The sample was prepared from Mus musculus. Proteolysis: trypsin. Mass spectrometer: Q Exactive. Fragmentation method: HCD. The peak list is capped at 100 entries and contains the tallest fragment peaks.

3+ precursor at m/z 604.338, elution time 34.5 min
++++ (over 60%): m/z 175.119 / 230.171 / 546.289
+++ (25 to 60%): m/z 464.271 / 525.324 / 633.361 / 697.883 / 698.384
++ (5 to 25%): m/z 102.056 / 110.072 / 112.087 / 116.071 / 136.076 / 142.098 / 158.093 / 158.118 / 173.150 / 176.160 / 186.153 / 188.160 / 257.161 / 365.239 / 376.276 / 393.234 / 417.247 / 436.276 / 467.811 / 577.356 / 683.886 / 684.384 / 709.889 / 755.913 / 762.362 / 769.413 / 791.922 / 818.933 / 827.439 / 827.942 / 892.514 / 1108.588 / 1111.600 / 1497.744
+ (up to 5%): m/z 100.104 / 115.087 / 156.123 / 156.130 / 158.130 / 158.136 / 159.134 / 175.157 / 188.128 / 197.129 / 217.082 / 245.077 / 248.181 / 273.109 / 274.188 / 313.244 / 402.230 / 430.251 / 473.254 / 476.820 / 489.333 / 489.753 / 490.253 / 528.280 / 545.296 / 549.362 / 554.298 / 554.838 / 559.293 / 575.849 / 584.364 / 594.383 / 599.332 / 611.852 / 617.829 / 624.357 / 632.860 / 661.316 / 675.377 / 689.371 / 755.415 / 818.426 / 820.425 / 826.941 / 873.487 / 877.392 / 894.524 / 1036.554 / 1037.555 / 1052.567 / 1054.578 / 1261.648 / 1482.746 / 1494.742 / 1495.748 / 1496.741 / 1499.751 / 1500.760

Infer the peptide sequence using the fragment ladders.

Precursor (3+) at m/z 604.338: neutral mass 1809.992 Da.

In the y series, reading runs from the C-terminus and begins at water plus a proton (19.018):
y1 175.119: +156.101 = R
y2 274.188: +99.069 = V
y(n) 661.316: +387.128 = residues left unassigned
y(n) 762.362: +101.046 = T
y(n) 877.392: +115.030 = D
The gap from the last y ion to the whole peptide (MH+) is 933.61, which corresponds to residues left unassigned

b fragments, read from the N-terminus, starting with one proton (1.007):
b2 464.271: +463.264 = possibly A + Y, or F + S, or H + P, after taking off the terminal +229.16
b3 577.356: +113.085 = L/I

Joining the ladders at b 577.356 and y 877.392: 357.26 = K(+229.16)

Partial sequence: [gap 463.264]LK[TMT6plex]DT[gap 387.128]VR. Mass does not tell L from I, so L stands for either.

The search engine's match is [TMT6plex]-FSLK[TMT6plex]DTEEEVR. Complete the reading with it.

Gap 463.264 -> [TMT6plex]-FS (463.263)
Gap 387.128 -> EEE (387.128)
Peptide mass: 1809.988 Da (calculated).

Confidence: 0.99
Fragment assignments: 230.171: intact tag; 175.119: y1; 525.324: b5^2; 464.271: b2; 762.362: y6; 158.093: y1-17; 257.161: y2-17; 769.413: b9^2; 467.811: b4^2; 577.356: b3; 112.087: imm. R-17; 102.056: imm. E; 436.276: a2; 877.392: y7; 617.829: y8^2; 575.849: b6^2; 549.362: a3; 661.316: y5; 274.188: y2